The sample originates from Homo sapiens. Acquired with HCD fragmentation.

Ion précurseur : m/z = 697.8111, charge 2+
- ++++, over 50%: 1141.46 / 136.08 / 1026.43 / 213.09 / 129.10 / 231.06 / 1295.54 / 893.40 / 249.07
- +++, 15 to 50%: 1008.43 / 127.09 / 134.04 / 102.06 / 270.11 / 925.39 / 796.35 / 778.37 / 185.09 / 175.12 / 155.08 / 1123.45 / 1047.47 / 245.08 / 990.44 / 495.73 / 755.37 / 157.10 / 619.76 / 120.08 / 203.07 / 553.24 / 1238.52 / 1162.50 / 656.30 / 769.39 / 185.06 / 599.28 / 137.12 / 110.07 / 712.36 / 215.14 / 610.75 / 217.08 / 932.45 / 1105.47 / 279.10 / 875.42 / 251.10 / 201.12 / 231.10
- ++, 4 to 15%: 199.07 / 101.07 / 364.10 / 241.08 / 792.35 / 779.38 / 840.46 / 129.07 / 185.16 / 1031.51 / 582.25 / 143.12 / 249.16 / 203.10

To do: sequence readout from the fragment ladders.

The precursor, m/z 697.8111 with charge state 2+, has neutral mass 1393.608 Da.

y series read C-terminus first; origin at water plus a proton (19.018):
y1 134.04: +115.02 = D
y2 249.07: +115.03 = D
y3 364.10: +115.03 = D
y 796.35: +432.25 = unidentified residues
y 925.39: +129.04 = E
y 1026.43: +101.04 = T
y 1141.46: +115.03 = D
y 1238.52: +97.06 = P
y 1295.54: +57.02 = G
Gap from the last y ion to MH+: 99.07 = V

b ladder, read from the N-terminal end, beginning with a proton (1.007):
b 157.10: +156.09 = a gap, perhaps R, or G + V
b 755.37: +598.27 = unidentified residues
b 1031.51: +276.14 = a gap, perhaps L/I + Y
Beyond the last b ion, up to the whole peptide (MH+, less water): 345.09 = unidentified residues

b 755.37 plus y 796.35 differs from the neutral mass plus two protons by 156.10 = R

These singly charged ions give only part of the sequence: VGPDTER<276.14>DDD.

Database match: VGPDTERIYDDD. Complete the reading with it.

The gap of 276.14 is IY, calculated 276.147.
The peptide's calculated mass is 1393.600 Da.

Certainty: secure, 99%
Identified fragments:
102.06 imm(E)
127.09 internal GP-CO
129.10 a2
134.04 y1
136.08 imm(Y)
155.08 internal GP
157.10 b2
185.09 internal PD-CO
199.07 internal DT-H2O
203.10 internal TE-CO
213.09 internal PD
217.08 internal DT
231.06 y2-H2O
231.10 internal TE
249.07 y2
251.10 internal YD-CO
270.11 internal GPD
279.10 internal YD
364.10 y3
599.28 internal PDTER
610.75 y10-H2O++
619.76 y10++
712.36 internal PDTERI
755.37 b7
796.35 y6
925.39 y7
1008.43 y8-H2O
1026.43 y8
1031.51 b9
1123.45 y9-H2O
1141.46 y9
1238.52 y10
1295.54 y11